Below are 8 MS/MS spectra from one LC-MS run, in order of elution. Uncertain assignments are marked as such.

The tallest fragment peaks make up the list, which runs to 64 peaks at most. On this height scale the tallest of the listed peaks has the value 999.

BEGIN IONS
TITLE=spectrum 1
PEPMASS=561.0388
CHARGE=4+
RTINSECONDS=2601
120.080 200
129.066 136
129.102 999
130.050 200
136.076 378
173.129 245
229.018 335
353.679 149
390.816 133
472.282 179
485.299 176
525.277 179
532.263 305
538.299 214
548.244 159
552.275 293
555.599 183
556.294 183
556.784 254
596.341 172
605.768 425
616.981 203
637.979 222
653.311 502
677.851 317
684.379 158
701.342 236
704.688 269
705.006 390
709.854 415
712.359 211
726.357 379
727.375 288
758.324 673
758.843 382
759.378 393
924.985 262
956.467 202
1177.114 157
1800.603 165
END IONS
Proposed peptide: KSLGAEHVITEEELRRPEM[+15.9949] as its M+1 isotope - secure, 98%
Calculated monoisotopic mass: 2239.1267 Da | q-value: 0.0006 | Species: Homo sapiens | Order not fixed by the main ion series: S2-L3, G4-E6, T10-E13, L14-R15, P17-M19
Peak labels: {"b7-17(2+)": 353.679, "y4": 548.244, "y13(3+)": 552.275, "parent-18(4+)": 556.294, "y16(3+)": 637.979, "y10(2+)": 653.311, "y11-64(2+)": 677.851, "y11-17(2+)": 701.342, "y18(3+)": 704.688, "y11(2+)": 709.854, "b13(2+)": 712.359, "y12(2+)": 759.378, "b16(2+)": 924.985, "y16(2+)": 956.467}

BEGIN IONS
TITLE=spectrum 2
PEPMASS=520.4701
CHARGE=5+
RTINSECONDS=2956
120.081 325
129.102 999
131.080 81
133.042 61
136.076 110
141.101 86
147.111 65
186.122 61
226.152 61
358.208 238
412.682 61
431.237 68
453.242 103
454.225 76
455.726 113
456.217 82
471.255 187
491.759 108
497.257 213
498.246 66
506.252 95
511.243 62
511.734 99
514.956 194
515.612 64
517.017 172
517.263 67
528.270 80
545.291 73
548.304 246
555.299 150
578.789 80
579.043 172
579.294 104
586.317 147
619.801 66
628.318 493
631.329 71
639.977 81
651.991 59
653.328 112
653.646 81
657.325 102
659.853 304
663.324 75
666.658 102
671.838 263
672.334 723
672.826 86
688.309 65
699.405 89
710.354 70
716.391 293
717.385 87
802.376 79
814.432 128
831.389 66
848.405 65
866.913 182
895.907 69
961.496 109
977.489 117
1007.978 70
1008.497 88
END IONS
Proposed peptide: KSAPSIPK[+57.0215]ENFSC[+57.0215]LTRLDHNRA - favoured, 70%; or something else - outside chance, 30%
Peak labels: {"immonium F": 120.081, "immonium C(cam)": 133.042, "b5-18": 453.242, "b5-17": 454.225, "b5": 471.255, "y8(2+)": 491.759, "y4": 497.257, "y9(2+)": 548.304, "b10(2+)": 555.299, "y10-17(2+)": 619.801, "y10(2+)": 628.318, "y15(3+)": 639.977, "y11-17(2+)": 663.324, "y11(2+)": 671.838, "y16(3+)": 672.334, "y13(2+)": 802.376, "y14(2+)": 866.913, "y16(2+)": 1007.978}

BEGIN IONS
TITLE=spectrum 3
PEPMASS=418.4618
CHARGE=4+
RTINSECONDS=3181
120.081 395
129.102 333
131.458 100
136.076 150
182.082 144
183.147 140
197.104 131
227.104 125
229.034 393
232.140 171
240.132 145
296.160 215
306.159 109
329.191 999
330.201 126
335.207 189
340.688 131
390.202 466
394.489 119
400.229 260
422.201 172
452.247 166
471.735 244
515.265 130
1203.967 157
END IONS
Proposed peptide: KHWPFM[+15.9949]VVNDAGRP as its M+1 isotope - favoured, 80%; or KHW[+15.9949]PFMVVNDAGRP as its M+1 isotope - outside chance, 5%
Species: Homo sapiens
Peak labels (first sequence): {"immonium F": 120.081, "y3": 329.191, "y4": 400.229, "b6(2+)": 422.201, "b7(2+)": 471.735}

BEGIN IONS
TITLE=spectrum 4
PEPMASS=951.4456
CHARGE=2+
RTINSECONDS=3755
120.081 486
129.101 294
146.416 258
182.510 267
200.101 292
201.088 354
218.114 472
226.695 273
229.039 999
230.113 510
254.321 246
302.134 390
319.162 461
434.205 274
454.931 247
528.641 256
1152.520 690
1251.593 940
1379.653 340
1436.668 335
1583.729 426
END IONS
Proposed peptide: KAAVN[+0.9840]GYSGSDTVGAGFTQA - favoured, 75%; or something else - outside chance, 25%
Peak labels: {"immonium F": 120.081, "y2-18": 200.101, "y2-17": 201.088, "y2": 218.114, "int(TQ)": 230.113, "y3-17": 302.134, "y3": 319.162, "int(GFTQ)": 434.205, "b12": 1152.520, "b13": 1251.593, "b15": 1379.653, "b16": 1436.668, "b17": 1583.729}

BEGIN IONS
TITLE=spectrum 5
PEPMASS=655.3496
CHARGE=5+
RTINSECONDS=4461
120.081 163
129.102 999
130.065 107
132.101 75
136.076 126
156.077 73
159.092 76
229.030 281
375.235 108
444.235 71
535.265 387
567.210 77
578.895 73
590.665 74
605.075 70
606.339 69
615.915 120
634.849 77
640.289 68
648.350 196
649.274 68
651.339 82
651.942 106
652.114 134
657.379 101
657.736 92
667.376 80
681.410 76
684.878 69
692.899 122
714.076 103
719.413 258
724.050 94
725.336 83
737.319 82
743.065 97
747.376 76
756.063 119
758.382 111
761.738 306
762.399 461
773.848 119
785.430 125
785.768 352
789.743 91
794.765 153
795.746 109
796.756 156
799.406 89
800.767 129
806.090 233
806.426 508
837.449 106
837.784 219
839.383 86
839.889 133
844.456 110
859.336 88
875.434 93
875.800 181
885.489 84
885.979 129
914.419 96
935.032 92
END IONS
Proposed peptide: KLMELRSRDALTQINVHYGGVQNLC[+57.0215]SRL as its M+1 isotope - probable, 90%
Calculated monoisotopic mass: 3270.7078 Da | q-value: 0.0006 | Species: Homo sapiens | Order not fixed by the main ion series: K1-L11, T12-N15, H17-G20, S26-R27
Peak labels: {"y1": 132.101, "immonium Y": 136.076, "y3": 375.235, "y4": 535.265, "b15(3+)": 590.665, "y5": 648.350, "b11(2+)": 657.379, "b20(3+)": 761.738, "y6": 762.399, "b21(3+)": 794.765, "b22(3+)": 837.449, "b22(3+) isotope": 837.784, "b15(2+)": 885.489, "b16(2+)": 935.032}

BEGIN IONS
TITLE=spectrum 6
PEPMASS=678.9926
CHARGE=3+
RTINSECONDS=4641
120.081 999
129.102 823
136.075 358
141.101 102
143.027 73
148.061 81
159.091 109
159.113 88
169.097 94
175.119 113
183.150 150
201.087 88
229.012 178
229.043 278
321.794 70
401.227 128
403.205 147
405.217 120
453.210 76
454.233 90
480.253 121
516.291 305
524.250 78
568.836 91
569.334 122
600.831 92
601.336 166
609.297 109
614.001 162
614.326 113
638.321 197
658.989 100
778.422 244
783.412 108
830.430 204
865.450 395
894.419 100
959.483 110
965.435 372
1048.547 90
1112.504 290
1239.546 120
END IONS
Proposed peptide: KEFGFQNN[+0.9840]GFSVYINRN - favoured, 75%; or KEFGFQN[+0.9840]NGFSVYINRN - outside chance, 10%; or something else - outside chance, 15%
Species: Homo sapiens
Peak labels (first sequence): {"immonium F": 120.081, "immonium Y": 136.075, "y3": 403.205, "b3": 405.217, "y4": 516.291, "b5": 609.297, "y6": 778.422, "y7": 865.450, "b11-18": 1239.546}

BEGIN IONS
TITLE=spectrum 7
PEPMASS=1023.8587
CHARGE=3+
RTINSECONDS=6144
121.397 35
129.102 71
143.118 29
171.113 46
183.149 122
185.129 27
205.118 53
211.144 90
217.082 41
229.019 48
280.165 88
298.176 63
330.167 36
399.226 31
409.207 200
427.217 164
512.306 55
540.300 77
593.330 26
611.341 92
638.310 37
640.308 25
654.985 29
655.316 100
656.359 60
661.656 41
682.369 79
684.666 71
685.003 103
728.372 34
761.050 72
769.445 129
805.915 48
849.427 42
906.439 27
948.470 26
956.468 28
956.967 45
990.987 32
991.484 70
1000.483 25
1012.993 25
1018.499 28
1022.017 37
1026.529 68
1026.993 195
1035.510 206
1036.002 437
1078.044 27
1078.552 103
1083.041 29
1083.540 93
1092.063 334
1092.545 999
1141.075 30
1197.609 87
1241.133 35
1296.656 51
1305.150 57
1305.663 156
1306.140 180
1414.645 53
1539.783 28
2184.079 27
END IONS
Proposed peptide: unassigned

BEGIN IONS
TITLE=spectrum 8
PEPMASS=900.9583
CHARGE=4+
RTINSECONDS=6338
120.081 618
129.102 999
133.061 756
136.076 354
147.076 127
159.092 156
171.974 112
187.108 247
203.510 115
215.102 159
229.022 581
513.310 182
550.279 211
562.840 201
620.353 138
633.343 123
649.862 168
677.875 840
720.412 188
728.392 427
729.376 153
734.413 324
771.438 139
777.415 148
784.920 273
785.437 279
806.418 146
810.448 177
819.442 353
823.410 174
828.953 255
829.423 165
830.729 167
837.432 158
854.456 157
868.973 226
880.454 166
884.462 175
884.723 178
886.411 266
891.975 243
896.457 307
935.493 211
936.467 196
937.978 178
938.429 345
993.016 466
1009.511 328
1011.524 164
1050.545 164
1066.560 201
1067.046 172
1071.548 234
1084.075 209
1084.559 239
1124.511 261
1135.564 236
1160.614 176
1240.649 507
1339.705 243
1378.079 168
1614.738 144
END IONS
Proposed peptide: KQVRVLTEAVDDITSVDDFLSVSENHILEDVN as its M+1 isotope - probable, 90%
Calculated monoisotopic mass: 3598.8003 Da | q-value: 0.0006 | Species: Homo sapiens | Order not fixed by the main ion series: K1-A9, T14-D17, L20-V31
Peak labels: {"b2-18(2+)": 120.081, "y1": 133.061, "y2-17": 215.102, "b9(2+)": 513.310, "b10(2+)": 562.840, "b11(2+)": 620.353, "b12(2+)": 677.875, "b13(2+)": 734.413, "b15-18(2+)": 819.442, "b16-18(2+)": 868.973, "parent-17(4+)": 896.457, "b17(2+)": 935.493, "b18(2+)": 993.016, "b19(2+)": 1066.560}

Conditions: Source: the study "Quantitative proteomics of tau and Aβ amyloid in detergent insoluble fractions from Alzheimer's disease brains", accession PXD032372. The sample is from Homo sapiens. Sarkosyl-insoluble pellets from frontal cortex of Alzheimer's disease brains were analysed by quantitative proteomics to measure amyloid-beta and tau peptides and their modifications. All runs are from AD brains; there is no control group. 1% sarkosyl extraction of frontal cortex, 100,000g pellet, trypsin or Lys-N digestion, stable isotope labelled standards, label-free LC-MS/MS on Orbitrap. Recorded for this sample: material: frontal cortex; clinical group: Alzheimer's disease. Peptides were produced with Lys-N as the protease. The instrument was Orbitrap Eclipse, and the fragmentation method was HCD.